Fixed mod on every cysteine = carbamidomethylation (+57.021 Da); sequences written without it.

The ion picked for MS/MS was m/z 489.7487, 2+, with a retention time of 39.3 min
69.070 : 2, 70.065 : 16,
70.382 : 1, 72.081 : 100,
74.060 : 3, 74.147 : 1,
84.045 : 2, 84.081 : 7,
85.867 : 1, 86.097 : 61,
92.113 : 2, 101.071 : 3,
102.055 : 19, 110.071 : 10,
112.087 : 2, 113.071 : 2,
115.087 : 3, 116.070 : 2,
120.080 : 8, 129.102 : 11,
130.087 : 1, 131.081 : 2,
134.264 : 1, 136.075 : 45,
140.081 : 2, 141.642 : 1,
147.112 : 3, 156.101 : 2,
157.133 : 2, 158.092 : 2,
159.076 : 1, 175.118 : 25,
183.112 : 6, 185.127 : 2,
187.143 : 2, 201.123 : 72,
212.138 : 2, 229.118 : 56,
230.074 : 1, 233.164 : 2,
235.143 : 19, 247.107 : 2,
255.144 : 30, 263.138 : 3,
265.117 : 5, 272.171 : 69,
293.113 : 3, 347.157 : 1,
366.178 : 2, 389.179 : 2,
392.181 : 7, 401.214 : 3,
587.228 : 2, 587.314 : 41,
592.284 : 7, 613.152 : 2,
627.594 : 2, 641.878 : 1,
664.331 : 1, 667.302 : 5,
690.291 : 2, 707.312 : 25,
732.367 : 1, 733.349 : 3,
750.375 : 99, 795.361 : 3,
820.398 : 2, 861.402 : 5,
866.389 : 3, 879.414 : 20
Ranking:
1) VEYVSEPR, 0.99
PTMs: none
Calculated mass: 977.4818 Da
Explained intensity: 75%
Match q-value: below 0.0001
Source protein: LIM zinc-binding domain-containing protein (MEDL_68102, A0A8S3VFX6)
Residues: 302-309
Taxon: Mytilus edulis
Measured neutral mass: 977.483 Da
Peak assignments: {"70.065": "immonium P", "72.081": "immonium V", "84.045": "immonium E-H2O", "102.055": "immonium E", "112.087": "immonium R-NH3", "136.075": "immonium Y", "158.092": "y1-NH3+", "175.118": "y1+", "201.123": "a2+", "229.118": "b2+", "235.143": "internal-YV-CO", "255.144": "y2-NH3+", "263.138": "internal-YV", "265.117": "internal-EY-CO", "272.171": "y2+", "293.113": "internal-EY", "392.181": "b3+", "401.214": "y3+", "587.314": "y5+", "732.367": "y6-H2O+", "733.349": "y6-NH3+", "750.375": "y6+", "861.402": "y7-H2O+", "879.414": "y7+"}

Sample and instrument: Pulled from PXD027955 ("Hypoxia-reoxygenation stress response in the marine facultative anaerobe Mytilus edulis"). The biological source of the sample is Mytilus edulis. Experimental condition: material: digestive gland mitochondria; extract: phosphoprotein enrichment; treatment: hypoxia-reoxygenation (10 min anoxia, 15 min reoxygenation). Proteins were digested with trypsin. Tandem mass spectra were obtained on Q Exactive.